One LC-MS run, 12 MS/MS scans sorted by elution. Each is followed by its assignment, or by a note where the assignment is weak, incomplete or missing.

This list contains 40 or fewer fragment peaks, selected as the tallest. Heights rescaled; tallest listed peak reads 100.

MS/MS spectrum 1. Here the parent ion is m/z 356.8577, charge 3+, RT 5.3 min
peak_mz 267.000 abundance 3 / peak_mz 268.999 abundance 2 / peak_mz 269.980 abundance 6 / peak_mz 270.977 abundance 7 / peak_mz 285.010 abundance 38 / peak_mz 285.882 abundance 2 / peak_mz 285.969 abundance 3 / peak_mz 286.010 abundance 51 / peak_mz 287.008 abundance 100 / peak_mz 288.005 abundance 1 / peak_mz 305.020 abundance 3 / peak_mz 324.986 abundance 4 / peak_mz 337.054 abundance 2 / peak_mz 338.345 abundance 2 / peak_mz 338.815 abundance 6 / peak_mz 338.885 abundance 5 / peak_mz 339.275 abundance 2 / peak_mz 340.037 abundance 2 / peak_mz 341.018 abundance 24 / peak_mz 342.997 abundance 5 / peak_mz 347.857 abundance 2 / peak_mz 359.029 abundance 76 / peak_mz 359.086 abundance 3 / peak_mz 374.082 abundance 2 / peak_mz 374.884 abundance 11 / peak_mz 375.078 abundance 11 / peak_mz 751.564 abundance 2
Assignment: unassigned

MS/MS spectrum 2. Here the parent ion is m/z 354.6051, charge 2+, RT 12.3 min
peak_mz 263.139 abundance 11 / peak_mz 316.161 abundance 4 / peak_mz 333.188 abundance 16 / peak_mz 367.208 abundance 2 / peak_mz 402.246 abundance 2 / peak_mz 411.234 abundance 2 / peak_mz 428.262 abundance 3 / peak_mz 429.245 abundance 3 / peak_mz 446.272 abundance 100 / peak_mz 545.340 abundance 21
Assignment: unidentified

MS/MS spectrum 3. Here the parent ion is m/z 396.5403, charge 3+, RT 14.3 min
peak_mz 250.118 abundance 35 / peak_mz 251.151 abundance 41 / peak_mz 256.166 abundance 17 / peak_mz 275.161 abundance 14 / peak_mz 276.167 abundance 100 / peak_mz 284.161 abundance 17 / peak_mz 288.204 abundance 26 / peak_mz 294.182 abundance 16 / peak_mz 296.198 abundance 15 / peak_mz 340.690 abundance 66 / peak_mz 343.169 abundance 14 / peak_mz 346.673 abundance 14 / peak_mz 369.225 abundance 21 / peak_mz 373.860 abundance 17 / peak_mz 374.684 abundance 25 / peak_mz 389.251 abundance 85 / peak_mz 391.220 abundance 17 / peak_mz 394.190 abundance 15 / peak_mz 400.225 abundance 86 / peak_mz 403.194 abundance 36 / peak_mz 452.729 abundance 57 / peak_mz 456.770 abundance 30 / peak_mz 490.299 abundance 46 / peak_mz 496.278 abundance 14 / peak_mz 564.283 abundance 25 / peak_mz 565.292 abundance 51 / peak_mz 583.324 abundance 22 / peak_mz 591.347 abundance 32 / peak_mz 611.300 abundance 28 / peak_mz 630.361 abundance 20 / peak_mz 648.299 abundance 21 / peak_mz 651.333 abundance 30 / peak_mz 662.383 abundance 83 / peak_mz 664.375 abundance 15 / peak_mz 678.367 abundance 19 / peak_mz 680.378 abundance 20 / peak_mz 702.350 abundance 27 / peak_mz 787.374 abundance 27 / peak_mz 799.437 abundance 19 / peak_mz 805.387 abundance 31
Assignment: none found
A peptide near this m/z would explain some peaks: NYLHATTLTR (3+, m/z 397.22): y2 276.167, y3 389.251, y4 490.299, y5 591.347, y6 662.383, y7 799.437

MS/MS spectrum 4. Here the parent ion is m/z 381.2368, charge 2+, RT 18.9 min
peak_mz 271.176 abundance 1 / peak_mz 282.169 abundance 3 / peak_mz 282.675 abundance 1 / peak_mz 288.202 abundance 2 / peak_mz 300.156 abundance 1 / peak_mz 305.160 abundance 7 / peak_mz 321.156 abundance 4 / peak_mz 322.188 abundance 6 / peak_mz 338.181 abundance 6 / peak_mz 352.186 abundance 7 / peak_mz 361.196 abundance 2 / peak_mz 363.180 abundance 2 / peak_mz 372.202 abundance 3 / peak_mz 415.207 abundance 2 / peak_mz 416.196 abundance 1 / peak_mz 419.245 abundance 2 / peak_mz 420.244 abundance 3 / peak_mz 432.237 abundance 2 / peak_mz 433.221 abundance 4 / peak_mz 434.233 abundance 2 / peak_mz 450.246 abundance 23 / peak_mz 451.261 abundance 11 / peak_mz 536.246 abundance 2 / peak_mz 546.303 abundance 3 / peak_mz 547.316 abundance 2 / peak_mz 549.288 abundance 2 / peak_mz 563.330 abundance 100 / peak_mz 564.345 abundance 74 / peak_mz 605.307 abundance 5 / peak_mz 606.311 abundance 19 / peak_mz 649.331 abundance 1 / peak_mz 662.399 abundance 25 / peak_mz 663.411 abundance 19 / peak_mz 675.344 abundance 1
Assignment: no reliable match

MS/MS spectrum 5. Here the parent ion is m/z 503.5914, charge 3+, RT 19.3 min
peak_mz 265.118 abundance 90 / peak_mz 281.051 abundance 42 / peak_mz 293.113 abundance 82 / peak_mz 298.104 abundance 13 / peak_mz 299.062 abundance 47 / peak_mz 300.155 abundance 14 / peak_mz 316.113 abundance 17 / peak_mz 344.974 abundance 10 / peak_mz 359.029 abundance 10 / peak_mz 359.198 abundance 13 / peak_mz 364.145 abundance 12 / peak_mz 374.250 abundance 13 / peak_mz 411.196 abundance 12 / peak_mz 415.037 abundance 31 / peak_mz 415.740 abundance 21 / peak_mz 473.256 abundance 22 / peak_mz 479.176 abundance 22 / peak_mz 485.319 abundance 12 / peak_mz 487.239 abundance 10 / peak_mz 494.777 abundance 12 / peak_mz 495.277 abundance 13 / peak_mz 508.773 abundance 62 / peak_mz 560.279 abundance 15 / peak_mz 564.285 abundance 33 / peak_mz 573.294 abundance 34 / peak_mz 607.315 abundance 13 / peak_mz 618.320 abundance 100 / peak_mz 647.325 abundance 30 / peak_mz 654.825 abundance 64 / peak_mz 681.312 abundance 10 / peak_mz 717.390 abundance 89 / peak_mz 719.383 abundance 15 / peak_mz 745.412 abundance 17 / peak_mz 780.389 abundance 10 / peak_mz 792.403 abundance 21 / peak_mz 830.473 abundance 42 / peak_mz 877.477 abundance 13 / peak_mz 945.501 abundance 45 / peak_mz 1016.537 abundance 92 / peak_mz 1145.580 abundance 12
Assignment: unidentified

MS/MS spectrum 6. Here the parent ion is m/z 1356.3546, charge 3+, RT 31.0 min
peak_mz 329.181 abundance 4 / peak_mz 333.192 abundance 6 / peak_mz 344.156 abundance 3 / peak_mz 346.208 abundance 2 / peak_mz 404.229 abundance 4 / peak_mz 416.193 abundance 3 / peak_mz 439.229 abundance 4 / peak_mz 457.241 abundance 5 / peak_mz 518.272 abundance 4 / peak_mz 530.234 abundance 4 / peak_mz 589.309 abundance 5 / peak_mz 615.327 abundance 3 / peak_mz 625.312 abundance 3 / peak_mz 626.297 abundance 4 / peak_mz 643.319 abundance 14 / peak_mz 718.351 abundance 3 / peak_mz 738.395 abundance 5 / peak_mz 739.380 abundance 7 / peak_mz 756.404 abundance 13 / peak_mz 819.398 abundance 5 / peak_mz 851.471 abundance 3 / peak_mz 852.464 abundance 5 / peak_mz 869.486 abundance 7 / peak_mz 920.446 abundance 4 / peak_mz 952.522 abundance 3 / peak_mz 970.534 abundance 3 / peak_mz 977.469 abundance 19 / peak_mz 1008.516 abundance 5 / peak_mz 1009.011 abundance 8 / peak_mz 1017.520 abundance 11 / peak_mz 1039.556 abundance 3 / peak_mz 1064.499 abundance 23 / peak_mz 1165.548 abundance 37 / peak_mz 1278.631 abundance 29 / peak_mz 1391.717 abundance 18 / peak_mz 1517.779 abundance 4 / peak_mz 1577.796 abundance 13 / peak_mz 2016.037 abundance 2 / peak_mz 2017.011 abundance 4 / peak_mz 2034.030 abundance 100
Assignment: no peptide assigned

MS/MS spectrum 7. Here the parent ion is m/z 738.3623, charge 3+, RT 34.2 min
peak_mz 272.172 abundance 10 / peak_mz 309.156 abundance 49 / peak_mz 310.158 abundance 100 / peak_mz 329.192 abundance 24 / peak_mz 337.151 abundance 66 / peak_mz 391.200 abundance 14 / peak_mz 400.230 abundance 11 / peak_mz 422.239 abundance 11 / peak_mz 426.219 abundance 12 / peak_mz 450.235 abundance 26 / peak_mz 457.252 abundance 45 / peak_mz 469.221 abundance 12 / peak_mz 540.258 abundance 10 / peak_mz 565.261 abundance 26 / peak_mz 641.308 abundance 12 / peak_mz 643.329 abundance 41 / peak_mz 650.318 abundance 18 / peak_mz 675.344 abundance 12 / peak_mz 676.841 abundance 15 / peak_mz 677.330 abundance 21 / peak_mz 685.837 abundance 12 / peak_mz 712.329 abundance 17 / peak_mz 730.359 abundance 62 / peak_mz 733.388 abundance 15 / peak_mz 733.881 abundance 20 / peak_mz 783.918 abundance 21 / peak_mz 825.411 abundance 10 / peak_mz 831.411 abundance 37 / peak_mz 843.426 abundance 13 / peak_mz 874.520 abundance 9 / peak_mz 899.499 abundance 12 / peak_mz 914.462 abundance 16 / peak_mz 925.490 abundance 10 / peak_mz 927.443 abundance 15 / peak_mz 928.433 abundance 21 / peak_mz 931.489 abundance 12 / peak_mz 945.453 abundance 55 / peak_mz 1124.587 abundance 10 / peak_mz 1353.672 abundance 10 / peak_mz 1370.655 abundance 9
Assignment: unknown

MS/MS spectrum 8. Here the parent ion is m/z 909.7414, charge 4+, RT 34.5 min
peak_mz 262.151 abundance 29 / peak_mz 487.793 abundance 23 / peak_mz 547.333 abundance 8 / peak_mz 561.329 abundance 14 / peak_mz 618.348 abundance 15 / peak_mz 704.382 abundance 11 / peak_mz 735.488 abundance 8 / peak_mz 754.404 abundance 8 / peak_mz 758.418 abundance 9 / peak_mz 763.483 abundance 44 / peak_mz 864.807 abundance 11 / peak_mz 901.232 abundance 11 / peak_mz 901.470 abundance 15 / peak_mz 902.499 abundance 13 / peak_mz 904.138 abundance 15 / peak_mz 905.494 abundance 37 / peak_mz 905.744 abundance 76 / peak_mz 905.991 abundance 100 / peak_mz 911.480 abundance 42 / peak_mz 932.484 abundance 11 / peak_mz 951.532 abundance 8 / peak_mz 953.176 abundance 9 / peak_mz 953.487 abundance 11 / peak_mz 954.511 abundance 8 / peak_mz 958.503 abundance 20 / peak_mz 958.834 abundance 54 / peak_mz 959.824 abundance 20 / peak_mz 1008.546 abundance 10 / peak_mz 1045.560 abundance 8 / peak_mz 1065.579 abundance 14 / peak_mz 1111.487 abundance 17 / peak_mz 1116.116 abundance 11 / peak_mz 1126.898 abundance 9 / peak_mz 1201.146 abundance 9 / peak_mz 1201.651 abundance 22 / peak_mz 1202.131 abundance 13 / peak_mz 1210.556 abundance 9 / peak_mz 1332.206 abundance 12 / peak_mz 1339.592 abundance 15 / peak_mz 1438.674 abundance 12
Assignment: not identified

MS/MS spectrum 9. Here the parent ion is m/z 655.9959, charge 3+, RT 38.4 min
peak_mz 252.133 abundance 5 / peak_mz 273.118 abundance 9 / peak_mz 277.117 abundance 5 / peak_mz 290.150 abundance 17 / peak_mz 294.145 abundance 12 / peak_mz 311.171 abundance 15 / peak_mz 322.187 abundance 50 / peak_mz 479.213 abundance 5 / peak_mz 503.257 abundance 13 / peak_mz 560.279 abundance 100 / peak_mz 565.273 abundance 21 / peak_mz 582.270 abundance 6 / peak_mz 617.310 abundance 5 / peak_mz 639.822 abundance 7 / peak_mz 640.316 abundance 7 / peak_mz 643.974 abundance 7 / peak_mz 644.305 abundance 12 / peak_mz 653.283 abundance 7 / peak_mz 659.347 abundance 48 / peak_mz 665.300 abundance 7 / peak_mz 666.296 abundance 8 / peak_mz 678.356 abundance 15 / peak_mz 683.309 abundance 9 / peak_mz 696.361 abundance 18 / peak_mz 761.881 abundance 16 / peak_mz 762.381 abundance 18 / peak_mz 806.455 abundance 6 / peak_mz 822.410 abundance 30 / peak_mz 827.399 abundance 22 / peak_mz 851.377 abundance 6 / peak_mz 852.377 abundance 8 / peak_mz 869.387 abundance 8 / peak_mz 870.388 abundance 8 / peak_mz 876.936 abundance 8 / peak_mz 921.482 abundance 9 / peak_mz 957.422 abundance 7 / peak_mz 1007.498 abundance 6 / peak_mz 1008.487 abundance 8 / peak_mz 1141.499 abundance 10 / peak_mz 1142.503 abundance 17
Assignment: no reliable match
A peptide near this m/z would explain some peaks: NAHSATTWSGQYVGGAEAR (3+, m/z 654.97): y5 503.257, y6 560.279, y7 659.347, b7 683.309, y8 822.410, b8 869.387, b11 1141.499

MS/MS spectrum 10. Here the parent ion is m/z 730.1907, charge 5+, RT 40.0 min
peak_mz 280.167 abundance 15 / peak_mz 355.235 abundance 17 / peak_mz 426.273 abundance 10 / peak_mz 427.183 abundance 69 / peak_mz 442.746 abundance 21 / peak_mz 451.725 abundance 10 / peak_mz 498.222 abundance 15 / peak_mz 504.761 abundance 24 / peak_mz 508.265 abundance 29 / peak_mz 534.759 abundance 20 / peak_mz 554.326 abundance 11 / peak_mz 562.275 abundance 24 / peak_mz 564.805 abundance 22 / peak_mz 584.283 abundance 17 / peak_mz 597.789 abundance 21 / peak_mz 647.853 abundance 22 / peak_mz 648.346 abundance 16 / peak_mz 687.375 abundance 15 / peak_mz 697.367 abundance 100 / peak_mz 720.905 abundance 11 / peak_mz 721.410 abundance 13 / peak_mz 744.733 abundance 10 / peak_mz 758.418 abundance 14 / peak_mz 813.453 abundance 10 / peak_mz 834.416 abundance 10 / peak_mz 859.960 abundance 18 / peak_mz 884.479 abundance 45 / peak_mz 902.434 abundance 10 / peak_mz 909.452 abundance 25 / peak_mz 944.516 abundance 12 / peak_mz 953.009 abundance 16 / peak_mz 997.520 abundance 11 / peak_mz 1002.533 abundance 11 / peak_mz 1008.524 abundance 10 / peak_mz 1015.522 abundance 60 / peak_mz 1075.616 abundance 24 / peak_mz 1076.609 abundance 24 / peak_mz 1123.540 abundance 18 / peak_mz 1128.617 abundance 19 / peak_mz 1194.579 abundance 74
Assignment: no confident match

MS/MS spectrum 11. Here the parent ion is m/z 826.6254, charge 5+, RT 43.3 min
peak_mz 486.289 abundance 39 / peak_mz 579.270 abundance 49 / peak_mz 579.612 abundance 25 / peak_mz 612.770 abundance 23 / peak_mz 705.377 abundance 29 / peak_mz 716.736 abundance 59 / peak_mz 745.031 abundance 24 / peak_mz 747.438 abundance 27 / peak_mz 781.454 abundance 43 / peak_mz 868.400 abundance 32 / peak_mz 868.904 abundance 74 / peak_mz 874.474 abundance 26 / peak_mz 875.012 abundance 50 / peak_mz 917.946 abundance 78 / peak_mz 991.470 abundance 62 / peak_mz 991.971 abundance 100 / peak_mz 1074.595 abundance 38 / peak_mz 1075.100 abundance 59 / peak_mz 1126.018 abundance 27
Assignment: KVHPNDDVNKGQSSNDVFPTAMSVAAVAAITEHVLPELK 60% / none of these 40%
Fragment ions: {"y4": 486.289, "y15²⁺": 781.454, "y21²⁺": 1074.595, "y21³⁺": 716.736, "b16²⁺": 868.400, "b16³⁺": 579.270, "b17²⁺": 917.946, "b18²⁺": 991.470, "b18²⁺ M+1": 991.971, "y21²⁺ M+1": 1075.100}

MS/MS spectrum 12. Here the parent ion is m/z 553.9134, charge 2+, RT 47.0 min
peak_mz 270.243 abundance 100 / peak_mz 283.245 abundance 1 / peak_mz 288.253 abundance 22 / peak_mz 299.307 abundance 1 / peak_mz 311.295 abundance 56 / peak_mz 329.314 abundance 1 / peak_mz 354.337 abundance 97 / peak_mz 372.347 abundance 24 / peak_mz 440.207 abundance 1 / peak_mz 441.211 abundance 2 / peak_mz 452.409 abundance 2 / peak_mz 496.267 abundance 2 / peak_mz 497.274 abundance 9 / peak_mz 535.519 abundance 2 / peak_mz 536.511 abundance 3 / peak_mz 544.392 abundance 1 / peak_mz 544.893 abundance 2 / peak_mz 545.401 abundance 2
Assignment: unidentified

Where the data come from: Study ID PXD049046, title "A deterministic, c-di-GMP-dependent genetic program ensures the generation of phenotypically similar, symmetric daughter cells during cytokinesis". Sampled organism(s): Myxococcus xanthus. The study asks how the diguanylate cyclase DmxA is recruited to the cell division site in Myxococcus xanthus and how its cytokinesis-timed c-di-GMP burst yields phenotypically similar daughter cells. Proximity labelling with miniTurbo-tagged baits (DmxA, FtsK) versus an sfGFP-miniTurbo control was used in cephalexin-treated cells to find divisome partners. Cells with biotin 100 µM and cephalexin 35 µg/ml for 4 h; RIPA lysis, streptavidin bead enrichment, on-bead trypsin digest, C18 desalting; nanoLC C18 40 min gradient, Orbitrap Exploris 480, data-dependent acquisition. Conditions of this sample: material: cells; treatment: biotin 100 µM and cephalexin 35 µg/ml; time: 4 h; medium: 1% CTT liquid medium; extract: streptavidin enrichment of biotinylated proteins, on-bead tryptic digest. Proteolysis: trypsin. Peptides were fragmented with HCD and the spectra were recorded on Orbitrap Exploris 480.